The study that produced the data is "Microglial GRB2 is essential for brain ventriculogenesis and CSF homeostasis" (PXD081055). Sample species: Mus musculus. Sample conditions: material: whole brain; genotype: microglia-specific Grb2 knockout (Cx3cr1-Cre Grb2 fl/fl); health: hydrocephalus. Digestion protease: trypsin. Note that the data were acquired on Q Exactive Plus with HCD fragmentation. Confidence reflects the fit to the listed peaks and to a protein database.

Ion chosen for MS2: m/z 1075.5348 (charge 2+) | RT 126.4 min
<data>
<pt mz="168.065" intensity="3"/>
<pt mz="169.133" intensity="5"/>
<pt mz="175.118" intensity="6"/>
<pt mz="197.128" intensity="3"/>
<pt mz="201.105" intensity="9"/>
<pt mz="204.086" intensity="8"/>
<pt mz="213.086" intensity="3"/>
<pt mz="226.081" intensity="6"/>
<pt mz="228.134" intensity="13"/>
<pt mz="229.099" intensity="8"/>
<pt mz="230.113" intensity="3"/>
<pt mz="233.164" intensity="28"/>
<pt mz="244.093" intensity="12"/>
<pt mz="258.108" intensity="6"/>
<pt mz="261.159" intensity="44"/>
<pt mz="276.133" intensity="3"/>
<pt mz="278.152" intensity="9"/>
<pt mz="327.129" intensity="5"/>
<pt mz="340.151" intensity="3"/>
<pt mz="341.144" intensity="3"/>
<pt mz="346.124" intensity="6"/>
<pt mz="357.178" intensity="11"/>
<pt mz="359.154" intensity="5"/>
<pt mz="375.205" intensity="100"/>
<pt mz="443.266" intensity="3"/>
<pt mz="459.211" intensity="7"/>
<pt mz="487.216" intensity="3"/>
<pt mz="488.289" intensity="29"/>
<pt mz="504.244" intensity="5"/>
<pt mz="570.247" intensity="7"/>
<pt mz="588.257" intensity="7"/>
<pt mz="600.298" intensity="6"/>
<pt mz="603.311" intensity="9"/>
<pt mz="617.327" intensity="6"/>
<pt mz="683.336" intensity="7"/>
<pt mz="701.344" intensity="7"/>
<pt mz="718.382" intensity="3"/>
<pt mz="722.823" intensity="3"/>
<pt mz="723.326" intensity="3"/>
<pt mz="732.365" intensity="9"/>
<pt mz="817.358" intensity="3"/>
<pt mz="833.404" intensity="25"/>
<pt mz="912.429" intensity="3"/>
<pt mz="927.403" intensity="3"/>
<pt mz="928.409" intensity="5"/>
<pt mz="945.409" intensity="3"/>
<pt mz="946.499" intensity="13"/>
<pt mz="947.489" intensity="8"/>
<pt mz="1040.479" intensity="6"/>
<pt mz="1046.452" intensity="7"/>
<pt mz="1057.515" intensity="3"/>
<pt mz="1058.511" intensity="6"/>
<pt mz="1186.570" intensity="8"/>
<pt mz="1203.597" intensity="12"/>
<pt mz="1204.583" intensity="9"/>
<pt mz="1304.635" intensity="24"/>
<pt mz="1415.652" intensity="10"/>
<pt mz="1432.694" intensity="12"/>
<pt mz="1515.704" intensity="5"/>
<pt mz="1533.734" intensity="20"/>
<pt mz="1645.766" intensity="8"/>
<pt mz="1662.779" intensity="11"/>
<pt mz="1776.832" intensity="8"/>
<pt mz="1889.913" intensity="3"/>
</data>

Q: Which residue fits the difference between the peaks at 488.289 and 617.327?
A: The step is 129.038; glutamate (E) has residue mass 129.043 and matches it.

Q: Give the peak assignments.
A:
201.105: int. PM-CO
226.081: int. NE-H2O
228.134: int. LN
229.099: int. PM
230.113: int. TQ
233.164: a2
244.093: int. NE
258.108: int. QE
261.159: b2
278.152: y2
341.144: int. ETQ-H2O
346.124: int. TED
357.178: int. LNE
359.154: int. ETQ
375.205: y3
487.216: int. QTQE
488.289: b4
504.244: int. FLNE
600.298: b5-NH3
603.311: y5
617.327: b5
701.344: b6-NH3
718.382: b6
732.365: y6
833.404: y7
946.499: y8
947.489: b8
1057.515: b9-H2O
1058.511: b9-NH3
1186.570: b10-H2O
1203.597: y10
1204.583: b10
1304.635: y11
1415.652: y12-NH3
1432.694: y12
1533.734: y13
1645.766: b14-NH3
1662.779: b14
1776.832: y15
1889.913: y16

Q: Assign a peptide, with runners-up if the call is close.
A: LFLNETQTQEITEDIPMK 99%

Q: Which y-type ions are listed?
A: y2, y3, y5, y6, y7, y8, y10, y11, y12, y13, y15 and y16.

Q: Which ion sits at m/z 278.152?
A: The ion at m/z 278.152 is y2, corresponding to the last 2 residues (MK), charge 1+.

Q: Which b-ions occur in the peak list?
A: b2, b4, b5, b6, b8, b10 and b14.